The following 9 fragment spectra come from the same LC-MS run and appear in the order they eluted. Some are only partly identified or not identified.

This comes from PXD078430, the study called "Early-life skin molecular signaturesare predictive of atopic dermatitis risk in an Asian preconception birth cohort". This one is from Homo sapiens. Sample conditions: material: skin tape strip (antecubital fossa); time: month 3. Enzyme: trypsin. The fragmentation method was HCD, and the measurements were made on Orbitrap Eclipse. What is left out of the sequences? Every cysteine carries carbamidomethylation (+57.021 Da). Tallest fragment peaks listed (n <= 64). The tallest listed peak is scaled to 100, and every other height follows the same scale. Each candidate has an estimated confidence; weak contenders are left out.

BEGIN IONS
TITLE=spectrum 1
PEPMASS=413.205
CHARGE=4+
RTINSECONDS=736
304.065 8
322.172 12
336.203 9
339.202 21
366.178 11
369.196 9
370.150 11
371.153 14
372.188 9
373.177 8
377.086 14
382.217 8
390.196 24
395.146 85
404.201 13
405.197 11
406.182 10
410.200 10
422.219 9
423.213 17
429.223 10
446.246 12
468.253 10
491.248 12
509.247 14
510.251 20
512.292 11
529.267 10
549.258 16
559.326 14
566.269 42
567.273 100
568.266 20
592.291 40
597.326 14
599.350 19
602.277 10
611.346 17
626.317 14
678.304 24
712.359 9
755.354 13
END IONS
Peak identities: nothing assigned
Leading candidate: no reliable match

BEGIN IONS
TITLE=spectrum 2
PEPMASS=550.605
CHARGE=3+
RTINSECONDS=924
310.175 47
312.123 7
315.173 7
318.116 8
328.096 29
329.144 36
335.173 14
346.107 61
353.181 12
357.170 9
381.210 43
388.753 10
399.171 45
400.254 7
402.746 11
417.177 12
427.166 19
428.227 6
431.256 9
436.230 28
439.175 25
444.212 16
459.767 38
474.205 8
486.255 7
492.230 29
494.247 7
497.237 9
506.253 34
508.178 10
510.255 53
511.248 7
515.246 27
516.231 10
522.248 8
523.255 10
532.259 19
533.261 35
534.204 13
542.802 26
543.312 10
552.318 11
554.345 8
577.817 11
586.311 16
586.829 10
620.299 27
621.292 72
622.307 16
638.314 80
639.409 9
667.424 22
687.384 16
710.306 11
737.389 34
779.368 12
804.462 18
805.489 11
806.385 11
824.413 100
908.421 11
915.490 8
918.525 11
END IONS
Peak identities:
- 510.255: b9++
Leading candidate: KDEEKSSSKPSN[+0.9840]NAK (less likely, 25%) or KDEEKSSSKPSNN[+0.9840]AK (less likely, 10%)

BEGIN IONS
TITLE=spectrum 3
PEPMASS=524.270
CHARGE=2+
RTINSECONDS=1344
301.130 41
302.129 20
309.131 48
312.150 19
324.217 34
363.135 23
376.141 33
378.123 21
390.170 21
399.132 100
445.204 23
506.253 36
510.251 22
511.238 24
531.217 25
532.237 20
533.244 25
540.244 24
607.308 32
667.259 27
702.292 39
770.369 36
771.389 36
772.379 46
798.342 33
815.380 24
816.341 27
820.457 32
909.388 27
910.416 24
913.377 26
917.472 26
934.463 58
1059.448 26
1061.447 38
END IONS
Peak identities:
- 917.472: y9
- 815.380: b8
Leading candidate: EGINVNTSGR via the M+1 peak (less likely, 30%)

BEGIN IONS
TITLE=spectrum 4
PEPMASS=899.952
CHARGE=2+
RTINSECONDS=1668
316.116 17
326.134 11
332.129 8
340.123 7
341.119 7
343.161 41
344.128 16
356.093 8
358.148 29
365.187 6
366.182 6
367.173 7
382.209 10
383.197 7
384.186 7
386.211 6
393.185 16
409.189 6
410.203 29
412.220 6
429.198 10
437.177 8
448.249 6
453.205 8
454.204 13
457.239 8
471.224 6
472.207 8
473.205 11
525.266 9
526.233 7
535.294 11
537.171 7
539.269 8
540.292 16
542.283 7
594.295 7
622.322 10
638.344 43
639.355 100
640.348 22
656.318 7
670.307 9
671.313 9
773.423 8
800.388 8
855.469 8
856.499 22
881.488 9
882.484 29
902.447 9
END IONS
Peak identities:
- 594.295: y5
- 902.447: y8
- 800.388: b7
Leading candidate: EHNPVR[+10.0083]GPDGK[+8.0142]MHGNK[+8.0142] (about even, 40%)

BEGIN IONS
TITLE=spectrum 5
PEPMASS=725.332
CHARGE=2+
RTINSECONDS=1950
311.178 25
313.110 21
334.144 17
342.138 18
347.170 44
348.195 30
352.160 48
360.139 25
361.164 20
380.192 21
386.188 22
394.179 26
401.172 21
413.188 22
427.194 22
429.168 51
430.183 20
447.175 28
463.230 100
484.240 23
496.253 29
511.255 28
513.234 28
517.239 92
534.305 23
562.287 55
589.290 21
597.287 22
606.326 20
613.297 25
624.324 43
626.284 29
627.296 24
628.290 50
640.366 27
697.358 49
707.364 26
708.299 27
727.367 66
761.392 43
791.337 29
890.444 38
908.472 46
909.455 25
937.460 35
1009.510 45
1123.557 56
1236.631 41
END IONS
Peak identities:
- 347.170: y3
- 517.239: b5
Leading candidate: SRSGERWGADGDR via the M+1 peak (about even, 45%)

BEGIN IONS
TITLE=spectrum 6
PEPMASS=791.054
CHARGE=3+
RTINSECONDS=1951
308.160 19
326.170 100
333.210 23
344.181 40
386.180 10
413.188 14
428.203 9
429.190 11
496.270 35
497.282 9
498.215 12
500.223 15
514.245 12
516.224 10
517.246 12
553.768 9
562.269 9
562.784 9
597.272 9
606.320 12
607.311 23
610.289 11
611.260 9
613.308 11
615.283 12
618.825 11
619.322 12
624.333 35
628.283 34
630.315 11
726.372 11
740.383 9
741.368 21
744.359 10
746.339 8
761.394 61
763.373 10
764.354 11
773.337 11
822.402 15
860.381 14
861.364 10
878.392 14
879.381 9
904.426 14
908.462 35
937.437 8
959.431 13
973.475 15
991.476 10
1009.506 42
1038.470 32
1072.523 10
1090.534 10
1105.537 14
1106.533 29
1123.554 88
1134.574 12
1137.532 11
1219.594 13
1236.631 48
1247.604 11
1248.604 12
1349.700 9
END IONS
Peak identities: nothing assigned
Leading candidate: no confident match

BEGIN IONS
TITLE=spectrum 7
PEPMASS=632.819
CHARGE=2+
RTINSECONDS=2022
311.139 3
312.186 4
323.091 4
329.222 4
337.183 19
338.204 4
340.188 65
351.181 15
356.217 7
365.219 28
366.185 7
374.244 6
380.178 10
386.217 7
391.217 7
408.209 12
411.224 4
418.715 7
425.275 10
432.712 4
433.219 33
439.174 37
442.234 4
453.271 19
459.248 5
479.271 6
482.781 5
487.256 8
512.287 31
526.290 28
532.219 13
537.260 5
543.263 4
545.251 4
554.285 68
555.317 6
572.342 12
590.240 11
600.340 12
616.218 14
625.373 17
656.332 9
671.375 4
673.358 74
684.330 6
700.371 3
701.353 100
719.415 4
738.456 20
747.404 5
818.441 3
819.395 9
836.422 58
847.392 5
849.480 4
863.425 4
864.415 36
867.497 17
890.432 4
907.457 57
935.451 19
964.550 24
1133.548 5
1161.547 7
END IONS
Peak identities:
- 512.287: y4-H2O
Leading candidate: GTNYLADVFEK[+8.0142] (about even, 50%)

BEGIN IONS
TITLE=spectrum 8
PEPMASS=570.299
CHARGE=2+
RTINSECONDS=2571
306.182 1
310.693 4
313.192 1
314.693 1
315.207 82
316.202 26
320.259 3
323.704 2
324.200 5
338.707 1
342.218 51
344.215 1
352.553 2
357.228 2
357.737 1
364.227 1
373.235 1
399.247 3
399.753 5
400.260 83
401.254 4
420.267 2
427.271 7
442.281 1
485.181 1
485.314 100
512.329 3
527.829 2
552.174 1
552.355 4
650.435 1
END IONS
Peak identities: nothing assigned
Leading candidate: no reliable match

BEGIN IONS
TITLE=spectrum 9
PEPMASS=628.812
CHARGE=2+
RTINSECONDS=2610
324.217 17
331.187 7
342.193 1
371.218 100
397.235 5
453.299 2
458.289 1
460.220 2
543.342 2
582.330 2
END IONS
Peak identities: nothing assigned
Leading candidate: MDMPGLVNLMK[+8.0142] (less likely, 25%)